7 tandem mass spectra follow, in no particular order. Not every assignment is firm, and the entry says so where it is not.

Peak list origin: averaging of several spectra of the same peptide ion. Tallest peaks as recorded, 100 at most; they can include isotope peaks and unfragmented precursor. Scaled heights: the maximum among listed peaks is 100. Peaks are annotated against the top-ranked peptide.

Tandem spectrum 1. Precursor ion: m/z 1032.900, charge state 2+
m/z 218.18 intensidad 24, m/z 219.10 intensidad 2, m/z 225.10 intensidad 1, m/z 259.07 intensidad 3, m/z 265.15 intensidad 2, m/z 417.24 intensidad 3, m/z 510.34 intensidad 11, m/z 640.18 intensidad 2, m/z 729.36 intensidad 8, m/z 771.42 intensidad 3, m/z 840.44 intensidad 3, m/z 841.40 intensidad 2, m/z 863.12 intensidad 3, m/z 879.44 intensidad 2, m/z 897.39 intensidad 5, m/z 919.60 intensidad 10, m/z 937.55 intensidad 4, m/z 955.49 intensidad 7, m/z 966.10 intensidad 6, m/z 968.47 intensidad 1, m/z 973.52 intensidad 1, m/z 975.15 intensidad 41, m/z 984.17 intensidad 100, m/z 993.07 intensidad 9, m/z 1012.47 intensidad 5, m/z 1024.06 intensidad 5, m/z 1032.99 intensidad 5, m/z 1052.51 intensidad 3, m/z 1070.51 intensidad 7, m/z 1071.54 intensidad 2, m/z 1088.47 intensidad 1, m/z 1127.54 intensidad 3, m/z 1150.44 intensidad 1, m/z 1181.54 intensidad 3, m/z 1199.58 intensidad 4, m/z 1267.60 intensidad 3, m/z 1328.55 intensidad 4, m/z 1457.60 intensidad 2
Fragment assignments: y(2)+ (218.18), y(4)+ (510.34), y(7)+ (897.39), y(8)+ (1012.47), y(9)+ (1127.54), b(7)+ (771.42), y(7)-H2O+ (879.44), y(11)-H3PO4+ (1267.60), y(15)-H3PO4++ (863.12), y(16)-H3PO4++ (919.60), b(2)-H2O+ (225.10), b(8)-H3PO4+ (840.44), b(9)-H3PO4+ (955.49), b(10)-H3PO4+ (1070.51), b(10)-H2O+ (1150.44), b(11)-H3PO4+ (1199.58), b(12)-H3PO4+ (1328.55), b(13)-H3PO4+ (1457.60), b(13)-H3PO4++ (729.36), prec-H3PO4++ (984.17), prec-H2O++ (1024.06), b(8)-H3PO4+ isotope (841.40), b(10)-H3PO4+ isotope (1071.54)
Top candidate: ELRDGEAS(ph)DDEEEYEAK
Certainty: 99%
Monoisotopic mass: 2063.7845 Da
Share of listed intensity explained: 71%
Residues whose order the peaks leave open: E1-A7, Y14-E15, A16-K17

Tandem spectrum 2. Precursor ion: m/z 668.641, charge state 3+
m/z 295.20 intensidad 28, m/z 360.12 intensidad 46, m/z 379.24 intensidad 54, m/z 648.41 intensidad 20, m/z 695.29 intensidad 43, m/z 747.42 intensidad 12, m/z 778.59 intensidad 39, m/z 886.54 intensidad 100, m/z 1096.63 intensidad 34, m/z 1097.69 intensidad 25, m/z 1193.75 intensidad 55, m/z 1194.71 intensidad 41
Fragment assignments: y(3)+ (360.12), y(9)+ (886.54), y(11)+ (1096.63), y(12)+ (1193.75), y(11)+ isotope (1097.69), y(12)+ isotope (1194.71)
Top candidate: DSESS(ph)PQPPIAAPAESGKR
Certainty: 40%
Other candidates: DSES(ph)SPQPPIAAPAESGKR 10%; DS(ph)ESSPQPPIAAPAESGKR 10%; another sequence or form 40%
The site of the modification is ambiguous.

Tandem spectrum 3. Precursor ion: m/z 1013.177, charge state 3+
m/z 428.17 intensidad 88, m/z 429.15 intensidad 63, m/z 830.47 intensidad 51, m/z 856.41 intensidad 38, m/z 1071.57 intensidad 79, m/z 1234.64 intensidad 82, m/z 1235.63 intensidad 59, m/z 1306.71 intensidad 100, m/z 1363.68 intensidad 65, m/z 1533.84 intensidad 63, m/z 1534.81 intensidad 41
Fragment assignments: y(7)+ (830.47), y(10)+ (1071.57), y(11)+ (1234.64), y(12)+ (1363.68), y(14)+ (1533.84), b(4)+ (428.17), b(8)+ (856.41), y(11)+ isotope (1235.63), y(14)+ isotope (1534.81)
Top candidate: AAWVAEDLVSDFEAGLEYAVAEAVLDKR
Certainty: 90%
Monoisotopic mass: 3036.5080 Da
Share of listed intensity explained: 78%
Residues whose order the peaks leave open: A1-V4, A5-L8, V9-A14, G15-L16, A19-A21, E22-R28

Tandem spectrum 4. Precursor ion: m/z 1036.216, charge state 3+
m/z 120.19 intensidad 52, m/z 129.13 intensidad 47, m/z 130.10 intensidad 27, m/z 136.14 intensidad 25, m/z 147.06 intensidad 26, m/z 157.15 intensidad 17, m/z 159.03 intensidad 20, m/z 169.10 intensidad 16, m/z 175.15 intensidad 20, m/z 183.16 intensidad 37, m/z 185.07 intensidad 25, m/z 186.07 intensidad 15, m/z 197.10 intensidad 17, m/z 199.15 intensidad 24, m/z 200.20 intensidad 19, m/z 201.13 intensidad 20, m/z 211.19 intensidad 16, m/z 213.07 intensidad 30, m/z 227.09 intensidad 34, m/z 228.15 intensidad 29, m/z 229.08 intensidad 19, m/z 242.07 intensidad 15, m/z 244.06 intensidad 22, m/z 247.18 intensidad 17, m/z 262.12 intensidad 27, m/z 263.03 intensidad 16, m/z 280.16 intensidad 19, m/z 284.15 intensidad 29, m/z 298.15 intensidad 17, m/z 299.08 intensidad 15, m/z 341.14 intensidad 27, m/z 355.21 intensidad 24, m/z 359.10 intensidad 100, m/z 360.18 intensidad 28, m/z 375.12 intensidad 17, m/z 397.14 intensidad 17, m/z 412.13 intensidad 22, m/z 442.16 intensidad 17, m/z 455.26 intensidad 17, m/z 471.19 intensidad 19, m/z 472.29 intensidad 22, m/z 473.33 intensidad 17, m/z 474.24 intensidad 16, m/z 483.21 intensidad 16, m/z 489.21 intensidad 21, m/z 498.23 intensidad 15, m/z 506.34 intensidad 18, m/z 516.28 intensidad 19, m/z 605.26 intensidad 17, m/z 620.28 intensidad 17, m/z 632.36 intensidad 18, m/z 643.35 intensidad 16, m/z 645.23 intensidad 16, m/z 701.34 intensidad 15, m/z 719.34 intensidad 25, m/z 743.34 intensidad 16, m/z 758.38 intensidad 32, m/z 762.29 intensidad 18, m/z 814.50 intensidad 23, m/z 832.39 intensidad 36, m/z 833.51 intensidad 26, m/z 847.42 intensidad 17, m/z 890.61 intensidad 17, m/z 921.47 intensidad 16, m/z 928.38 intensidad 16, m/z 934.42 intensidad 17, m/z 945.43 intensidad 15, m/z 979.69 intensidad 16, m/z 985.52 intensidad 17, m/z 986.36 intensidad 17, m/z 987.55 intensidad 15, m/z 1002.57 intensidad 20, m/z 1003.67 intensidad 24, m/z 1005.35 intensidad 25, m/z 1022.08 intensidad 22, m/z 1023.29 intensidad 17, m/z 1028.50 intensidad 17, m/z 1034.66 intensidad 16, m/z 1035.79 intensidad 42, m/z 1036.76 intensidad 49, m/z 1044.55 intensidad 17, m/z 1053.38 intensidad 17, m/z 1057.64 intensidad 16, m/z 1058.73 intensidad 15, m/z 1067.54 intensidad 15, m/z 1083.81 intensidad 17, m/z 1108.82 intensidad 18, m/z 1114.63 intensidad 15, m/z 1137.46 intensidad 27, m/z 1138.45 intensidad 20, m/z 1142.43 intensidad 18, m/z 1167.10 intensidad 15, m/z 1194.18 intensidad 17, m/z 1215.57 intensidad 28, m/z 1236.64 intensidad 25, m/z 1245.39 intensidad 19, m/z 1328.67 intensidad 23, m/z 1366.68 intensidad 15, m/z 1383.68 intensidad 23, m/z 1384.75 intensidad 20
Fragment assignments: y(1)+ (147.06), y(2)+ (262.12), y(3)+ (359.10), y(4)+ (472.29), y(7)+ (701.34), y(8)+ (758.38), y(9)+ (921.47), y(11)+ (1137.46), y(12)+ (1236.64), y(13)+ (1383.68), y(17)++ (890.61), y(19)++ (1003.67), b(2)+ (185.07), b(3)+ (284.15), b(4)+ (412.13), b(8)+ (832.39), b(9)+ (945.43), b(10)+ (1002.57), y(1)-H2O+ (129.13), y(2)-H2O+ (244.06), y(3)-H2O+ (341.14), b(7)-H2O+ (743.34), b(19)++ or b(10)-NH3+ (985.52), Imm-F (120.19), Imm-Y (136.14), y(3)+ isotope (360.18), y(11)+ isotope (1138.45), y(13)+ isotope (1384.75)
Top candidate: AIVQVSYAIGVPEPLSVFVDTYGTGAIPDK
Certainty: 99%
Monoisotopic mass: 3105.6274 Da
Share of listed intensity explained: 35%
Residues whose order the peaks leave open: A1-I2, V5-A8, P12-E13, P14-V17, D20-T21, T24-A26

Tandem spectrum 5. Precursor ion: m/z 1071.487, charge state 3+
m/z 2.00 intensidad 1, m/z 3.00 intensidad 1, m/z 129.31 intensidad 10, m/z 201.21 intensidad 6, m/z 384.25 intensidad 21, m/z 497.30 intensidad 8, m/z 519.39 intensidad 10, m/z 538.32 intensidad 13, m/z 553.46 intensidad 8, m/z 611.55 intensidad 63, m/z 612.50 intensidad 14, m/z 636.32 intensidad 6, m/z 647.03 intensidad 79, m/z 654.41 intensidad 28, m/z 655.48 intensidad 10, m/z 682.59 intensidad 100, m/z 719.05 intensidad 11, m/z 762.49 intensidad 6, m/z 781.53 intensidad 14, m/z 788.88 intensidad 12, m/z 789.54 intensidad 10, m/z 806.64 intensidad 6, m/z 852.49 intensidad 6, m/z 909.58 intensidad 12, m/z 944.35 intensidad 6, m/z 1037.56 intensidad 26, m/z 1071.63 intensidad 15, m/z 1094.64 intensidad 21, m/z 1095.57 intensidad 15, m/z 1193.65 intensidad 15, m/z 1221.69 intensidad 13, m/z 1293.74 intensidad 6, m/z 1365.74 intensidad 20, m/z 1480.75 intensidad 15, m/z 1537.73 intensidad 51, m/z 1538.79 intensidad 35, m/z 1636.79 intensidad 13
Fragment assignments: y(4)+ (538.32), y(7)+ (909.58), y(9)+ (1094.64), y(10)+ (1193.65), y(12)+ (1365.74), y(13)+ (1480.75), y(14)+ (1537.73), y(15)+ (1636.79), b(6)+ (553.46), b(7)+ (654.41), b(12)+ (1037.56), b(12)++ (519.39), b(14)+ (1221.69), b(14)++ (611.55), b(15)++ (647.03), b(16)++ (682.59), b(19)++ (788.88), y(1)-H2O+ (129.31), y(6)-H2O+ (762.49), b(7)-H2O+ (636.32), b(23)-H2O++ (944.35), b(7)+ isotope (655.48), y(9)+ isotope (1095.57), y(14)+ isotope (1538.79)
Top candidate: AADSHATPGGGDIAAAAAAVGDGDVNAEELEMMK
Certainty: 90%
Monoisotopic mass: 3211.4398 Da
Share of listed intensity explained: 83%
Residues whose order the peaks leave open: A1-A6, P8-D12, I13-A14, G23-D24, N26-A27, E28-L30, E31-K34

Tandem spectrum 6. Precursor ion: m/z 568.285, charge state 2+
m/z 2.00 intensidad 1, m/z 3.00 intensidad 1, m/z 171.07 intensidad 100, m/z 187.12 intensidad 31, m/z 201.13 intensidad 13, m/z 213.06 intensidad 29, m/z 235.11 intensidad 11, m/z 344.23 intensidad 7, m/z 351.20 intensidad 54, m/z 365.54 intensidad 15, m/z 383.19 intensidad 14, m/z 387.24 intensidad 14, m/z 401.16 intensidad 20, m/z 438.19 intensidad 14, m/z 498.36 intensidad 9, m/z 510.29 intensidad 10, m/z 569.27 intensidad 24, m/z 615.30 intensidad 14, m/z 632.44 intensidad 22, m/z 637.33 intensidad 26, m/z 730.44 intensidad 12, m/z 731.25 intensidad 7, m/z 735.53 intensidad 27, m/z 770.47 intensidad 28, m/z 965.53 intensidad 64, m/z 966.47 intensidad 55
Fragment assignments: y(3)+ (351.20), y(7)+ (735.53), y(9)+ (965.53), b(2)+ (171.07), b(4)+ (401.16), y(2)-NH3+ (187.12), b(4)-H2O+ (383.19)
Top candidate: AVDDVGDLFGK
Certainty: 90%
Monoisotopic mass: 1134.5557 Da
Share of listed intensity explained: 50%
Residues whose order the peaks leave open: A1-V2, V5-L8, F9-K11

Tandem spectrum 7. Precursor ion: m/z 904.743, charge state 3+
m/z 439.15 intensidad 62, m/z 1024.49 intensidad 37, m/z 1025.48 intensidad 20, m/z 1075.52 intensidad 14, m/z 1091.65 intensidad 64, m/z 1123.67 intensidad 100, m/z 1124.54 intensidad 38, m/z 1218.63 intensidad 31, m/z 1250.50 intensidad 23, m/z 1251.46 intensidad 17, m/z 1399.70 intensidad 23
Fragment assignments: y(8)+ (1024.49), y(10)+ (1218.63), y(20)++ (1123.67), b(13)+ (1250.50), a(5)+ (439.15), y(8)+ isotope (1025.48), b(13)+ isotope (1251.46)
Top candidate: ANSGHPGLPMGC(cam)APM(ox)GHVLYDEVMR
Certainty: 35%
Other candidates: ANSGHPGLPM(ox)GC(cam)APMGHVLYDEVMR 20%; another sequence or form 45%
The site of the modification is ambiguous.

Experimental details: In terms of species, the sample is from Zea mays. The fragments were produced by HCD. Expect fragment mass errors of up to 0.5 m/z.